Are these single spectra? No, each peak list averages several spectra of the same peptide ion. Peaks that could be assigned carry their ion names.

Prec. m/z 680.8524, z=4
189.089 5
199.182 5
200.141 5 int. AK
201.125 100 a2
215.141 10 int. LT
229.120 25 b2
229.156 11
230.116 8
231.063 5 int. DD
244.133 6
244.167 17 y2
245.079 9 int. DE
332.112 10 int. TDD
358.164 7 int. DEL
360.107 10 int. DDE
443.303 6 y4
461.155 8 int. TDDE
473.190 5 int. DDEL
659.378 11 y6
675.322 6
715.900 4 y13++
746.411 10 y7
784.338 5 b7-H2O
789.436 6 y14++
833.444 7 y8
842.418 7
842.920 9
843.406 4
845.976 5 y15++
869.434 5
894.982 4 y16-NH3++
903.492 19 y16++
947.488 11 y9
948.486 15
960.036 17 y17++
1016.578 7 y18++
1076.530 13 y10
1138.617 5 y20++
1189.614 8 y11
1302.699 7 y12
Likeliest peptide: DLTDDELIDLFKLIENSSSEAKPK 99%
Elemental formula: C119H194N28O44 | Theoretical neutral mass: 2719.3804 Da | Matched intensity: 82% | Bonds covered: 17 of 23

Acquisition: Source species: Escherichia coli. Precursors were fragmented using HCD.